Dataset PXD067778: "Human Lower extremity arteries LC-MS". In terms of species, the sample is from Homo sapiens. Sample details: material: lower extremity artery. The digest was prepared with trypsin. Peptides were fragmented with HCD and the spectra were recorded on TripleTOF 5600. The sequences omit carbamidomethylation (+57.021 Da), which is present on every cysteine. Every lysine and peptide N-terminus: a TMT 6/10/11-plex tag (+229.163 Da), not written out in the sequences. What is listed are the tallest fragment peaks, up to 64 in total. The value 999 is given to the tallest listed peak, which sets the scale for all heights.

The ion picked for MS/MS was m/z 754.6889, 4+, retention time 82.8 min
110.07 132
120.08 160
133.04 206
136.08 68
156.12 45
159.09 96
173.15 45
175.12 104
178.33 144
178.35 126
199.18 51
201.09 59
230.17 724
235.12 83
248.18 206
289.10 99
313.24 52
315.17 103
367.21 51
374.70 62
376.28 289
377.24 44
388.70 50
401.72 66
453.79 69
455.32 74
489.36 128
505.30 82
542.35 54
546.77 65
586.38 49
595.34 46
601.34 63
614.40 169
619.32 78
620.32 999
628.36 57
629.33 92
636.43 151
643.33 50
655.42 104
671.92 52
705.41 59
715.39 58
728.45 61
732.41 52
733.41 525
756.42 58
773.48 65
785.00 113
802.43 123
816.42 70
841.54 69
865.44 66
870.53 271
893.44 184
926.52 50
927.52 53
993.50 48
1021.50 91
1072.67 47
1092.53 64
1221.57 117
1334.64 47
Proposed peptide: FGADICQAELIIIDKPHFIK (confidence 0.99)
PTMs: only the fixed ones | Mass error: +1.0 ppm | Bonds covered: 18 of 19 | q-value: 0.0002 | Observed mass: 3014.726 Da | Order taken from the database: G2-A3
Explained peaks:
- 110.07: H immonium
- 120.08: F immonium
- 133.04: C(cam) immonium
- 201.09: internal AE
- 230.17: whole tag
- 235.12: internal PH
- 289.10: internal CQ
- 376.28: y1
- 377.24: b1
- 455.32: internal KP
- 489.36: y2
- 505.30: b3
- 586.38: internal IDK
- 614.40: y6++
- 620.32: b4
- 636.43: y3
- 671.92: y7++
- 705.41: a5
- 728.45: y8++
- 733.41: b5
- 773.48: y4
- 785.00: y9++
- 841.54: y10++
- 865.44: a6
- 870.53: y5
- 893.44: b6
- 993.50: a7
- 1021.50: b7
- 1092.53: b8
- 1221.57: b9